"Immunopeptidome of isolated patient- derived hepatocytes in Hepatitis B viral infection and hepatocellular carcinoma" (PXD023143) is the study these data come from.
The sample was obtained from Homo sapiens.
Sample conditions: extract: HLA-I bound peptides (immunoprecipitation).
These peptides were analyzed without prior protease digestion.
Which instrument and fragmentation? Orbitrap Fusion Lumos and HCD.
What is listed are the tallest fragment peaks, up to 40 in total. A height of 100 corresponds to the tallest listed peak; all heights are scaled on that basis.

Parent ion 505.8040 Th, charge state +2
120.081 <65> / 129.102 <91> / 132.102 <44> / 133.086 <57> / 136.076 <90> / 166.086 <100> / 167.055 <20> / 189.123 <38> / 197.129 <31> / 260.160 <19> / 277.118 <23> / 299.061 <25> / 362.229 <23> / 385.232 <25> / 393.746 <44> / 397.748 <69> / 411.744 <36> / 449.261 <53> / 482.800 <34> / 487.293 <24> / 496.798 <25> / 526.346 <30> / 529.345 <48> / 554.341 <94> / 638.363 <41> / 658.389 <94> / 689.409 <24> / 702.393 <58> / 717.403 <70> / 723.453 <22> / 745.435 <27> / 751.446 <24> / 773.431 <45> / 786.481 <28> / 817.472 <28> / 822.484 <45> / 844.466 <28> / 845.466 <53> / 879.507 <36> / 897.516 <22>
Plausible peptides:
- (pyro)-QLKERIAGL: 0.99
Modified residues: cyclisation to pyroglutamate on the N-terminus | Calculated mass: 1009.5920 Da | Explained intensity: 34% | Backbone bonds with an ion: 7 of 8 | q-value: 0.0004 | Observed mass: 1009.593 Da | Order taken from the database: Q1-L2
Annotation:
ion	m/z
y1	132.102
y2	189.123
a2	197.129
y3	260.160
y7-NH3^2+	385.232
y7^2+	393.746
b7^2+	411.744
p-H2O^2+	496.798
y5	529.345
b5	638.363
y6	658.389
a6	723.453
b6	751.446
y7	786.481
b7	822.484
b8	879.507